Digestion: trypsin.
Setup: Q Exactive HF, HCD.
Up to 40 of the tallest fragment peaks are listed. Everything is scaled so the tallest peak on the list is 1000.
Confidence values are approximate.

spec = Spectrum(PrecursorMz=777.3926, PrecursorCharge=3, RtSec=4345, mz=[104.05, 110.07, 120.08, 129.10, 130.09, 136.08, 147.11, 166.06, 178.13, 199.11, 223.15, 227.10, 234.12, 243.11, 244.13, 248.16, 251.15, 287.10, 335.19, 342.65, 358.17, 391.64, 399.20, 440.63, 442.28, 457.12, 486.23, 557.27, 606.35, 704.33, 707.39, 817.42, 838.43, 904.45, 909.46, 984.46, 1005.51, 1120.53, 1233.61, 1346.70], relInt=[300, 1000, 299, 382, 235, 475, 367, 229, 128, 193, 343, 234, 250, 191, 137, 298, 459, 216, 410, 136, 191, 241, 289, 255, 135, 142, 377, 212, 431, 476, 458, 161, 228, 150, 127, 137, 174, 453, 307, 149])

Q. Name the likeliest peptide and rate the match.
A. SGVNQIDGNVLIDTSIFASHDK
Est. probability: 0.99
Could also be: nothing close

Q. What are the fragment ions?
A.
- 110.07: imm. H
- 704.33: y6
- 1120.53: y10
- 129.10: y1-H2O
- 486.23: b5
- 147.11: y1
- 1233.61: y11
- 120.08: imm. F
- 399.20: y3
- 130.09: y1-NH3
- 287.10: internal-DGN
- 557.27: y5
- 243.11: internal-NQ
- 358.17: b4
- 1005.51: y9
- 817.42: y7
- 904.45: y8
- 1346.70: y12
- 244.13: b3